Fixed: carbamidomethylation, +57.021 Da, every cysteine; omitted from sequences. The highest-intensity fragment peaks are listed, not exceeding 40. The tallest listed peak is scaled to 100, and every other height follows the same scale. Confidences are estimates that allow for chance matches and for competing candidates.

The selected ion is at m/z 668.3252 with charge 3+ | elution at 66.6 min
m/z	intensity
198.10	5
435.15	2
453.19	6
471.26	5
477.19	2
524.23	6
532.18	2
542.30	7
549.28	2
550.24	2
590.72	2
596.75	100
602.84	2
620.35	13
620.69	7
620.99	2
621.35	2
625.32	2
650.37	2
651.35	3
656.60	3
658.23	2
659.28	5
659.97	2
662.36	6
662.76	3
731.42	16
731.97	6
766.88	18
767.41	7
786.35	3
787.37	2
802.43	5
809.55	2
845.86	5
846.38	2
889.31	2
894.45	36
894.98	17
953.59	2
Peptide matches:
* GSAPSAAGAEPAFDEAADLKK (confidence 90%)
PTMs: none
Share of listed intensity explained: 72%
Protein: serine--tRNA ligase (AB1Y20_003717, A0AB34J7L4)
Organism: Prymnesium parvum
Measured neutral mass: 2001.954 Da
Peak annotations: b3-H2O 198.10, b6-H2O 453.19, b6 471.26, b7-H2O 524.23, b7 542.30, y18+++ 596.75, y19+++ 620.35, prec-H2O+++ 662.36, y14++ 731.42, y15++ 766.88, y16++ 802.43, y17++ 845.86, y18++ 894.45

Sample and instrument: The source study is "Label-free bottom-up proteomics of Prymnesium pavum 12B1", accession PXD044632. The sample was prepared from Prymnesium parvum. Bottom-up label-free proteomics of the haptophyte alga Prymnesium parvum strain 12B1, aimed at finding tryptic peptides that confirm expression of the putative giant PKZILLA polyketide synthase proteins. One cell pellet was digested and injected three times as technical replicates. Sample conditions: strain: 12B1; material: lyophilized cell pellet; extract: tryptic peptides (urea/SDS lysate). Proteolytic enzyme: trypsin. The peptide ions were fragmented by CID; the mass spectrometer was Orbitrap Fusion. Expect fragment mass errors of up to 0.5 m/z.